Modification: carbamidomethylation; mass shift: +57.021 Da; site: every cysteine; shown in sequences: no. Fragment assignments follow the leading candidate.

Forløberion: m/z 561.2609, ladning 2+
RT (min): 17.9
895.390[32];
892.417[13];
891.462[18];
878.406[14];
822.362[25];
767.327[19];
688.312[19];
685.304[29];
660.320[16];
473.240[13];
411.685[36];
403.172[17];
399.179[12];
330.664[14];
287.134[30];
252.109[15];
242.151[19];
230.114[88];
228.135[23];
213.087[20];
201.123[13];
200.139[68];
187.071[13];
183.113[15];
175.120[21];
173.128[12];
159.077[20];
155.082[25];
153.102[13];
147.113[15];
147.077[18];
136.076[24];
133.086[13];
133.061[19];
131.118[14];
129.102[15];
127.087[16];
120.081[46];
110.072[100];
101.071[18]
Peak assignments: y1 133.061, y2 230.114, y3 287.134, y7 685.304, y8 822.362, y8^2+ 411.685, b2 187.071, b7 688.312, y2-NH3 213.087, y8-NH3^2+ 403.172, a2 159.077, a7 660.320, internal GP-CO 127.087, internal GP 155.082, internal HGG 252.109, internal GGHF 399.179, Imm-H 110.072, Imm-F 120.081
Ranking: {"DAIHGGHFGPN": "confident, 99%"}
Modified residues: none
Chemical formula: C49H68N16O15
Theoretical neutral mass: 1120.5050 Da
Mass error: +2.0 ppm
Residues the ladder does not order: D1-A2, G5-H7

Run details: The peptides result from digestion with trypsin. Instrument: Q Exactive HF; fragmentation: HCD.